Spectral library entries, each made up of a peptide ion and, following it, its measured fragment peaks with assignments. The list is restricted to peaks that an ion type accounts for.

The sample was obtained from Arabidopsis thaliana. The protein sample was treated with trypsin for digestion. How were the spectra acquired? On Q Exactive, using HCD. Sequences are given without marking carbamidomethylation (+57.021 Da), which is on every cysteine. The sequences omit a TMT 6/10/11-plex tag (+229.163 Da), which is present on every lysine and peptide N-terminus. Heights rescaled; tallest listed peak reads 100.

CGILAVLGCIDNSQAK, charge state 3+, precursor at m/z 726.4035
#1 133.04 (16%) <imm C(cam)>
#2 171.12 (3%) <internal GI>
#3 202.09 (3%) <internal NS>
#4 218.06 (12%) <internal GC>
#5 230.17 (29%) <cleaved tag>
#6 331.15 (7%) <internal LGC>
#7 376.28 (42%) <y1>
#8 389.15 (4%) <internal CID>
#9 390.21 (3%) <b1>
#10 447.32 (42%) <y2>
#11 532.32 (7%) <a3>
#12 558.36 (8%) <y3-17>
#13 560.31 (29%) <b3>
#14 575.38 (20%) <y3>
#15 644.40 (3%) <y4-18>
#16 645.40 (4%) <a4>
#17 662.41 (20%) <y4>
#18 673.40 (45%) <b4>
#19 716.44 (5%) <a5>
#20 744.44 (100%) <b5>
#21 759.43 (8%) <y5-17>
#22 776.46 (15%) <y5>
#23 815.52 (6%) <a6>
#24 843.51 (74%) <b6>
#25 873.47 (4%) <y6-18>
#26 874.46 (16%) <y6-17>
#27 891.49 (26%) <y6>
#28 956.59 (20%) <b7>
#29 987.55 (4%) <y7-17>
#30 1004.57 (7%) <y7>
#31 1013.62 (14%) <b8>
#32 1145.65 (5%) <a9>
#33 1164.60 (3%) <y8>
#34 1173.65 (6%) <b9>
#35 1204.60 (4%) <y9-17>
#36 1221.63 (8%) <y9>
Match confidence: 0.99

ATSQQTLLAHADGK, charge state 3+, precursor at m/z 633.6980
#1 110.07 (100%) <imm H>
#2 181.11 (12%) <internal AH-28>
#3 209.10 (20%) <internal AH>
#4 212.10 (5%) <internal QT-18>
#5 230.12 (4%) <internal QT>
#6 230.17 (54%) <cleaved tag>
#7 301.21 (6%) <b1>
#8 376.28 (19%) <y1>
#9 378.72 (32%) <y5(2+)>
#10 402.26 (11%) <b2>
#11 433.30 (63%) <y2>
#12 489.29 (12%) <b3>
#13 548.33 (51%) <y3>
#14 617.35 (34%) <b4>
#15 619.36 (83%) <y4>
#16 745.41 (26%) <b5>
#17 756.42 (35%) <y5>
#18 827.46 (24%) <y6>
#19 828.45 (37%) <b6-18>
#20 846.46 (46%) <b6>
#21 940.55 (11%) <y7>
#22 941.54 (12%) <b7-18>
#23 959.54 (38%) <b7>
#24 1072.63 (20%) <b8>
#25 1143.66 (21%) <b9>
Match confidence: 0.99